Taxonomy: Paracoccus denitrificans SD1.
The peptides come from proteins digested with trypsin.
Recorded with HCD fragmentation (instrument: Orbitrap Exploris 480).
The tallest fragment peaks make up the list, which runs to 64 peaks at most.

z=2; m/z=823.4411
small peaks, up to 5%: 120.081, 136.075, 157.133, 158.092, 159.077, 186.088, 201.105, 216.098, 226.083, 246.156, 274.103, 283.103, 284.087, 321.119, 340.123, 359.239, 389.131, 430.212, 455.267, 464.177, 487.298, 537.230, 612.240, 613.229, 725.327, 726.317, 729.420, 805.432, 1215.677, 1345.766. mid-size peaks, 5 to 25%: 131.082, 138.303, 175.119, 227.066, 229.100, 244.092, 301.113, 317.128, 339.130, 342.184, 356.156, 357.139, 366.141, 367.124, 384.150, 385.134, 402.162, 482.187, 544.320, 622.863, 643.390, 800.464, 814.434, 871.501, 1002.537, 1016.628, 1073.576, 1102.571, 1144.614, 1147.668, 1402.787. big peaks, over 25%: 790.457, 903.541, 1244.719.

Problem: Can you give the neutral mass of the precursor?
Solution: Taking the proton mass 1.00728 off the m/z and then multiplying by 2 gives 1644.868 Da.

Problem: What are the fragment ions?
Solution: y1 +R = 175.119, y2 +A = 246.156, y3 +I = 359.239, y4 +Q = 487.298, y5 +G = 544.320, y6 +V = 643.390, y7 +F = 790.457, y8 +L = 903.541, y9 +I = 1016.628, y10 +M = 1147.668, y11 +P = 1244.719, y11^2+ = 622.863, y12 +T = 1345.766, y13 +G = 1402.787, b2 +QD = 244.092, b3 +G = 301.113, b4 +T = 402.162, y1-NH3 = 158.092, b2-H2O = 226.083, b2-NH3 = 227.066, b3-H2O = 283.103, b3-NH3 = 284.087, b4-H2O = 384.150, b4-NH3 = 385.134, b5-NH3 = 482.187, b6-H2O = 612.240, b6-NH3 = 613.229, b7-H2O = 725.327, b7-NH3 = 726.317, a2 = 216.098, prec-H2O^2+ = 814.434, internal GT-CO = 131.082, internal GT = 159.077, internal GQ = 186.088, internal PM-CO = 201.105, internal PM = 229.100, internal DGT = 274.103, internal PMI = 342.184, internal PMIL = 455.267, imm(F) = 120.081

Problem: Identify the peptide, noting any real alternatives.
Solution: QDGTPMILFVGQIAR, probability 99%

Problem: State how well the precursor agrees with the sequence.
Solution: Since the calculated m/z is 823.4402, the error works out to +1.1 ppm.